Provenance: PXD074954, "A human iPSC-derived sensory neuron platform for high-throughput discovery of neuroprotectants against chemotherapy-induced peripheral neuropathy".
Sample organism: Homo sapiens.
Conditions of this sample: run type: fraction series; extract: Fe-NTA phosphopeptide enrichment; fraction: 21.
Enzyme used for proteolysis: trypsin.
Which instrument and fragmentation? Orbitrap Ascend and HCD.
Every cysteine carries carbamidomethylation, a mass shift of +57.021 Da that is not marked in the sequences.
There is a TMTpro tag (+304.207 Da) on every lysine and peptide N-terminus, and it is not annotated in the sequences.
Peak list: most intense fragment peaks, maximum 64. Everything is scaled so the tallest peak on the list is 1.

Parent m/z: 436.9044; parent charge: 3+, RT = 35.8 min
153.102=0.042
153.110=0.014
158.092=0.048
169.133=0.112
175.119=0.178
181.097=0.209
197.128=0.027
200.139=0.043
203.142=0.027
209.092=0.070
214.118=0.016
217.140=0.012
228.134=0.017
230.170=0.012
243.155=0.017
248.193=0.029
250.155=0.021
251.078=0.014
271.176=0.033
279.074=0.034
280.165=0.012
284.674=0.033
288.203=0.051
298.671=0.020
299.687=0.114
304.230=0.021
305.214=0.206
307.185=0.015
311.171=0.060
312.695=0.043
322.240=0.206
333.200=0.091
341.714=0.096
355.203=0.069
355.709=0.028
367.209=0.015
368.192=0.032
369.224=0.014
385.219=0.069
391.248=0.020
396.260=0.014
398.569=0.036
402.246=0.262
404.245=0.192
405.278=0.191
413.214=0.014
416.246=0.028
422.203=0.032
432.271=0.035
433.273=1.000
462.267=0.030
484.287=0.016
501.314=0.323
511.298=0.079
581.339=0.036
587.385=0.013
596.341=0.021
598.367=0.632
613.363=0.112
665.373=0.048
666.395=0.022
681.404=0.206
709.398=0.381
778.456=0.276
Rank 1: QPT(+79.97)PVNIR
Certainty: 99%
Not ruled out: none found
Modified residues: phosphorylation on T3
Chemical formula: C48[13C]7H95N14[15N]2O18P
Error: -0.7 ppm
Intensity explained: 69%
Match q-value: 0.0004
Species: Homo sapiens
Precursor neutral mass: 1307.691 Da
Order taken from the database: P2-T3
Annotated peaks: y1+ = 175.119, y2+ = 288.203, y3+ = 402.246, y4+ = 501.314, y5+ = 598.367, y5++ = 299.687, b1+ = 433.273, y1-NH3+ = 158.092, y2-NH3+ = 271.176, y3-NH3+ = 385.219, y4-NH3+ = 484.287, y5-NH3+ = 581.339, y6-H3PO4+ = 681.404, y7-H3PO4+ = 778.456, b3-H3PO4+ = 613.363, a1+ = 405.278, precursor-H3PO4+++ = 404.245, int(PV-CO) = 169.133, int(PV) = 197.128, int(NI-CO) = 200.139, int(VN) = 214.118, int(NI) = 228.134, int(PT(+79.97)-CO) = 251.078, int(PT(+79.97)) = 279.074, int(PVN) = 311.171, intact tag = 305.214